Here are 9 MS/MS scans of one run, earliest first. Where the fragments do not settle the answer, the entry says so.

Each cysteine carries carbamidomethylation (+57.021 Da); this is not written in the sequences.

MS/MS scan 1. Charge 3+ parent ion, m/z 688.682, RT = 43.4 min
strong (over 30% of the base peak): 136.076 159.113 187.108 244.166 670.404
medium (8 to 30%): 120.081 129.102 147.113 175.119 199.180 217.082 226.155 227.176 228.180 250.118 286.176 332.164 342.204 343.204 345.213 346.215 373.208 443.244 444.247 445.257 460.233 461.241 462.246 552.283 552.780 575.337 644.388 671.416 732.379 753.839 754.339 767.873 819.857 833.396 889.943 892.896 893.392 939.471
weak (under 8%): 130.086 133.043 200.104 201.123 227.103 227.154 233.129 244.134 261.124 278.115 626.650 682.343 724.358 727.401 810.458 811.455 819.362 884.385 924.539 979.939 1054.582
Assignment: SVVLMSHLGRPDGNPMPEK
Reliability: 85%
Other contenders: anything else [15%]
Formula: C88H146N26O27S2 | Calculated monoisotopic mass: 2063.0292 Da | Intensity explained: 28% | From protein: Phosphoglycerate kinase (pgk1, A0A8C4IFY6)
Interpreted peaks: 147.113 y_1; 373.208 y_3; 724.358 y_13^2; 767.873 y_14^2; 833.396 y_15^2; 889.943 y_16^2; 939.471 y_17^2; 626.650 y_17^3; 187.108 b_2; 286.176 b_3; 732.379 b_14^2; 129.102 y_1-18; 130.086 y_1-17; 159.113 a_2; 332.164 internal-LMS

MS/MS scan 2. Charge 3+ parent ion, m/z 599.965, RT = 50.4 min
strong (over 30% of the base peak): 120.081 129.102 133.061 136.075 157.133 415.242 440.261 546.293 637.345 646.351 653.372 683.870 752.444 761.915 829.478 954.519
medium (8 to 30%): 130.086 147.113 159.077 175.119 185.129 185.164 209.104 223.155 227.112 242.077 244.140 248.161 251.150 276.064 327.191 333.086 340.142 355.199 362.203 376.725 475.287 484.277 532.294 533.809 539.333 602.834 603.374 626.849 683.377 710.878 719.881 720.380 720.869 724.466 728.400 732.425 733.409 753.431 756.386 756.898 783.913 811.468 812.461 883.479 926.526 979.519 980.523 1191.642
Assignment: DCGVNWVILGHSERR
Reliability: 99%
Formula: C76H120N26O23S | Calculated monoisotopic mass: 1796.8740 Da | Intensity explained: 17% | From protein: Triosephosphate isomerase (tpi1b, A0A8P4KHR7)
Interpreted peaks: 175.119 y_1; 484.277 y_8^2; 533.809 y_9^2; 626.849 y_10^2; 683.870 y_11^2; 733.409 y_12^2; 761.915 y_13^2; 276.064 b_2; 333.086 b_3

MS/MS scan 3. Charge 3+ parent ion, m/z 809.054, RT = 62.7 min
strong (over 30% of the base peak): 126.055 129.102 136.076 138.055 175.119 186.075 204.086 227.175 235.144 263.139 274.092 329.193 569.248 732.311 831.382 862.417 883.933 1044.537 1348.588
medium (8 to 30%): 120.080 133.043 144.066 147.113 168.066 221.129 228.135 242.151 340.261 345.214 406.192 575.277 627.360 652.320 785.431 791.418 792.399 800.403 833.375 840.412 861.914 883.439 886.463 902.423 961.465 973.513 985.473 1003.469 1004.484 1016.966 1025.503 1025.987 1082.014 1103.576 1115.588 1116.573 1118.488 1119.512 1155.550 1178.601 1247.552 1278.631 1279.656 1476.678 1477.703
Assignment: VYLQMNSLKTEDTAVYYCAR
Reliability: 99%
Formula: C106H165N27O34S2 | Calculated monoisotopic mass: 2424.1454 Da | Intensity explained: 40%
Interpreted peaks: 175.119 y_1; 406.192 y_3; 569.248 y_4; 732.311 y_5; 831.382 y_6; 902.423 y_7; 1003.469 y_8; 1118.488 y_9; 1247.552 y_10; 1348.588 y_11; 1476.678 y_12; 1082.014 y_18^2; 263.139 b_2; 985.473 y_8-18; 1016.966 y_17-17^2; 235.144 a_2; 133.043 imm(C(cam)); 136.076 imm(Y)

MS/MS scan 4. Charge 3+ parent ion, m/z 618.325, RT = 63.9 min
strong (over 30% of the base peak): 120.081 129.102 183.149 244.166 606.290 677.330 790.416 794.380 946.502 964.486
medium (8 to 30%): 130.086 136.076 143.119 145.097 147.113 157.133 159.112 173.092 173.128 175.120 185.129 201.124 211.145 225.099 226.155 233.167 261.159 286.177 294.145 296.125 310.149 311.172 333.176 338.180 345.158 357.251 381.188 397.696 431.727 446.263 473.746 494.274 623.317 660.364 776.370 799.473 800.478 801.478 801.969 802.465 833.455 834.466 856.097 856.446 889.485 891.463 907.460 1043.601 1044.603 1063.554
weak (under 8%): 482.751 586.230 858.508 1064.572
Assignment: TAHALENGLGVIACIGEK
Reliability: 99%
Formula: C79H133N23O26S | Calculated monoisotopic mass: 1851.9513 Da | Intensity explained: 56% | From protein: Triosephosphate isomerase (tpi1b, A0A8P4KHR7)
Interpreted peaks: 147.113 y_1; 333.176 y_3; 446.263 y_4; 606.290 y_5; 677.330 y_6; 790.416 y_7; 889.485 y_8; 946.502 y_9; 473.746 y_9^2; 173.092 b_2; 310.149 b_3; 381.188 b_4; 494.274 b_5; 623.317 b_6; 794.380 b_8; 397.696 b_8^2; 907.460 b_9; 964.486 b_10; 482.751 b_10^2; 1063.554 b_11; 129.102 y_1-18; 130.086 y_1-17; 776.370 b_8-18; 145.097 a_2; 157.133 internal-AL-28; 185.129 internal-AL; 345.158 internal-IAC

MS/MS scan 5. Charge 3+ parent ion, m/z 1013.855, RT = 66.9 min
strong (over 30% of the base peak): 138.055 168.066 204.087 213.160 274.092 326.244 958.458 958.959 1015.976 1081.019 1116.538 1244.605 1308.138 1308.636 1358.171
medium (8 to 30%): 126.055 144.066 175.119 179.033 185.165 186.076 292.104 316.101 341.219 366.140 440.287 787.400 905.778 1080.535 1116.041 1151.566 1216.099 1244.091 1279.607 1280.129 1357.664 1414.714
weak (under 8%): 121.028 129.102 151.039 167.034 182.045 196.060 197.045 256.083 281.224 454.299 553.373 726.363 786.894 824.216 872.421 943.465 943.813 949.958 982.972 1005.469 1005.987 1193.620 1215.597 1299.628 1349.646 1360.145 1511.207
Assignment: VLIVGAGQAAMIPHTEGESSCRPLFSGVR
Reliability: 90%
Formula: C131H215N39O40S2 | Calculated monoisotopic mass: 3038.5430 Da | Intensity explained: 49% | From protein: Vitellogenin domain-containing protein (pum2, A0A8C4GTF6)
Interpreted peaks: 175.119 y_1; 726.363 y_13^2; 958.458 y_17^2; 1080.535 y_19^2; 1116.041 y_20^2; 1151.566 y_21^2; 1215.597 y_22^2; 1244.091 y_23^2; 1279.607 y_24^2; 1308.138 y_25^2; 1357.664 y_26^2; 213.160 b_2; 326.244 b_3; 553.373 b_6; 949.958 y_17-17^2; 1005.987 y_18-18^2; 1299.628 y_25-17^2; 185.165 a_2; 341.219 internal-IVGA; 958.959 y_17^2 isotope; 1116.538 y_20^2 isotope; 1216.099 y_22^2 isotope; 1308.636 y_25^2 isotope; 1358.171 y_26^2 isotope

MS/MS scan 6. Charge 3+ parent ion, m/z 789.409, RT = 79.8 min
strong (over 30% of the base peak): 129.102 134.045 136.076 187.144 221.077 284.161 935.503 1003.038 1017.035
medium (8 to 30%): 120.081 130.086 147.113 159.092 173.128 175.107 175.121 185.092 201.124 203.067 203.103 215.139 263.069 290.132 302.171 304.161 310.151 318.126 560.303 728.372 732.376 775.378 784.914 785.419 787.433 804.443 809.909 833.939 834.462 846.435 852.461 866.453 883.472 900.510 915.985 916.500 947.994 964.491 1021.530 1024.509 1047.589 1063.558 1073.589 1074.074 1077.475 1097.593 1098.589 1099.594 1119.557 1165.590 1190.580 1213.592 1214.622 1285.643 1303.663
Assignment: TAHALENGLGVIACIGEKLDER
Reliability: 90%
Formula: C100H168N30O34S | Calculated monoisotopic mass: 2365.2060 Da | Intensity explained: 10% | From protein: Triosephosphate isomerase (tpi1b, A0A8P4KHR7)
Interpreted peaks: 175.121 y_1; 304.161 y_2; 846.435 y_7; 1119.557 y_9; 1190.580 y_10; 1303.663 y_11; 310.151 b_3; 964.491 b_10; 1063.558 b_11; 1285.643 y_11-18

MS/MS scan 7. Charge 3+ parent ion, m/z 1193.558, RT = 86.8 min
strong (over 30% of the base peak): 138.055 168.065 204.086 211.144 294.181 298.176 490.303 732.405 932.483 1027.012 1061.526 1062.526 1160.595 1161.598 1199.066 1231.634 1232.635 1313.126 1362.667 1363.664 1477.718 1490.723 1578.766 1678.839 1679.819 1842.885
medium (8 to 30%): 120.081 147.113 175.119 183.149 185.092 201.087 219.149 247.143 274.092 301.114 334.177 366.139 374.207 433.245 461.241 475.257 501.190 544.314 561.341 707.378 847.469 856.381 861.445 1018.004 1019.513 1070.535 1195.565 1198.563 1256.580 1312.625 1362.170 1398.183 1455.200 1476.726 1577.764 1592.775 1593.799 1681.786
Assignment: AEANDVANAVLDGNDCIMLSGETAKGDYPLEAVR
Reliability: 90%
Formula: C149H240N42O56S2 | Calculated monoisotopic mass: 3577.6665 Da | Intensity explained: 14%
Interpreted peaks: 175.119 y_1; 294.181 y_5^2; 847.469 y_7; 1019.513 y_9; 1592.775 y_15; 1198.563 y_22^2; 1312.625 y_24^2; 1362.170 y_25^2; 201.087 b_2; 501.190 b_5; 856.381 b_9; 1199.066 y_22^2 isotope; 1313.126 y_24^2 isotope

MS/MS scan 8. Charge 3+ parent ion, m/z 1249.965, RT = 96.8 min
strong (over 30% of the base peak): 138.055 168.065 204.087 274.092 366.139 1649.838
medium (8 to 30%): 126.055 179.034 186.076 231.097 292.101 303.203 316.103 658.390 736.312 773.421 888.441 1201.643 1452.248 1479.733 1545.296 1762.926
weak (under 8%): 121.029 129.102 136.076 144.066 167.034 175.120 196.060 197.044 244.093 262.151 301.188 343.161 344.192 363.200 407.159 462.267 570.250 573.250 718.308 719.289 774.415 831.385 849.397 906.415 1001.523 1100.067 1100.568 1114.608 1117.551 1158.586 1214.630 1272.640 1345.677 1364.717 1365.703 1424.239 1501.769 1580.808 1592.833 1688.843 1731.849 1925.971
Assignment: GTGGVDTASVGGVFDISNADRLGSSEVDQVQLVVDGVK
Reliability: 60%
Other contenders: anything else [40%]
Interpreted peaks: 303.203 y_3; 1214.630 y_23^2; 1345.677 y_25^2; 1452.248 y_28^2; 1501.769 y_29^2; 1545.296 y_30^2; 1580.808 y_31^2; 1688.843 y_33^2; 1117.551 b_24^2; 129.102 y_1-18; 570.250 b_7-18

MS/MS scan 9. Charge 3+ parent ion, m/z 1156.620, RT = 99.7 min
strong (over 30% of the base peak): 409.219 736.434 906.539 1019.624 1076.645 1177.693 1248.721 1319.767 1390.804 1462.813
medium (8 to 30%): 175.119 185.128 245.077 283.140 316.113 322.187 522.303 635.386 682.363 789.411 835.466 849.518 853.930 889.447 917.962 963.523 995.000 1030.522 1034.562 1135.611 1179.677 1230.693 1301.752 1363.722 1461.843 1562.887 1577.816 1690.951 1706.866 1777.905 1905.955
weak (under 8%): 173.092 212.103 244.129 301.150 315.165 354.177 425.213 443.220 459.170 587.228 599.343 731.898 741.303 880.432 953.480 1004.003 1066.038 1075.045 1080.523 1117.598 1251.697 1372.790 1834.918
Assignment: LAVSEVVHQATLDVDEAGATAAAATGIGITLLSFR
Reliability: 99%
Formula: C152H251N41O51 | Calculated monoisotopic mass: 3466.8308 Da | Intensity explained: 91% | From protein: Thyroxine-binding globulin (LOC127375470, A0A8P4KNY5)
Interpreted peaks: 175.119 y_1; 322.187 y_2; 409.219 y_3; 522.303 y_4; 635.386 y_5; 736.434 y_6; 849.518 y_7; 906.539 y_8; 1019.624 y_9; 1076.645 y_10; 1177.693 y_11; 1248.721 y_12; 1319.767 y_13; 1390.804 y_14; 1461.843 y_15; 1562.887 y_16; 1690.951 y_18; 185.128 b_2; 599.343 b_6; 835.466 b_8; 963.523 b_9; 1034.562 b_10; 1135.611 b_11; 1363.722 b_13; 682.363 b_13^2; 731.898 b_14^2; 1577.816 b_15; 789.411 b_15^2; 1706.866 b_16; 853.930 b_16^2; 1777.905 b_17; 889.447 b_17^2; 1834.918 b_18; 917.962 b_18^2; 1905.955 b_19; 953.480 b_19^2; 1004.003 b_20^2; 1075.045 b_22^2; 1301.752 y_13-18; 1372.790 y_14-18; 1117.598 b_11-18; 1230.693 b_12-18; 995.000 b_20-18^2; 1030.522 b_21-18^2; 1066.038 b_22-18^2; 173.092 internal-AT; 244.129 internal-ATA; 245.077 internal-DE; 283.140 internal-QAT-18; 301.150 internal-QAT; 315.165 internal-ATAA; 316.113 internal-DEA; 459.170 internal-DVDE

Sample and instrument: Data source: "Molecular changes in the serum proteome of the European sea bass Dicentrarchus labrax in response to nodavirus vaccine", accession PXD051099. The sample material stems from Dicentrarchus labrax. Sample conditions: material: blood serum. Proteins were cut into peptides with trypsin. The measurements were made on Orbitrap Exploris 480.